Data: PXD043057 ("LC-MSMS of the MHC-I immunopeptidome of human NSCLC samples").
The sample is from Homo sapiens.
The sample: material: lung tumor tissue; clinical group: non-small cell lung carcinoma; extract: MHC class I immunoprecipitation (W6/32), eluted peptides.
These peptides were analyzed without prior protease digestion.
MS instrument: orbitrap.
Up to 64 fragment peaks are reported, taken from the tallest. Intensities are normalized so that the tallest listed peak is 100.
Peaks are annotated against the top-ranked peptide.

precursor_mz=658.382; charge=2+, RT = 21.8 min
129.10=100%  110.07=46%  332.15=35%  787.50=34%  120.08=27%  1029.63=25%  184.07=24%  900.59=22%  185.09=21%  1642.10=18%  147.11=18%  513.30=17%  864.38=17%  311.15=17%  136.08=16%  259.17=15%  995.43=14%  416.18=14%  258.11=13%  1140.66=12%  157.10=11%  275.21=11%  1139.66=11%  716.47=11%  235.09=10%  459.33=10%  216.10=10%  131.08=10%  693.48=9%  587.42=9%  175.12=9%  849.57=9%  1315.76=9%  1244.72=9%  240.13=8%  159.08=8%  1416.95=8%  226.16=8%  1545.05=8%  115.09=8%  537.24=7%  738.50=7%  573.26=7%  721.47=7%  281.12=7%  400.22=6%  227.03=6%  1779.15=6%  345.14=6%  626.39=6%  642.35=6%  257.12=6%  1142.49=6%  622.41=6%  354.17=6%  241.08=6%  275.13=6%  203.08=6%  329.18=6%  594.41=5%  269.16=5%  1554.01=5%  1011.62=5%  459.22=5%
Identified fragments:
| m/z | ion |
|---|---|
| 147.11 | y1 |
| 275.21 | y2 |
| 459.33 | y4 |
| 587.42 | y5 |
| 716.47 | y6 |
| 787.50 | y7 |
| 900.59 | y8 |
| 1029.63 | y9 |
| 1244.72 | y11 |
| 159.08 | b2 |
| 416.18 | b4 |
| 129.10 | y1-H2O |
| 1011.62 | y9-H2O |
| 1140.66 | y10-NH3 |
| 131.08 | a2 |
| 1315.76 | p |
| 329.18 | internal AEK |
| 345.14 | internal SQE |
| 400.22 | internal AEKA |
Top hit: ASQEIAEKALKK (0.99)
Modified residues: none | Backbone bonds with an ion: 10 of 11 | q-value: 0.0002 | Neutral mass: 1314.749 Da | Residues the ladder does not order: A9-L10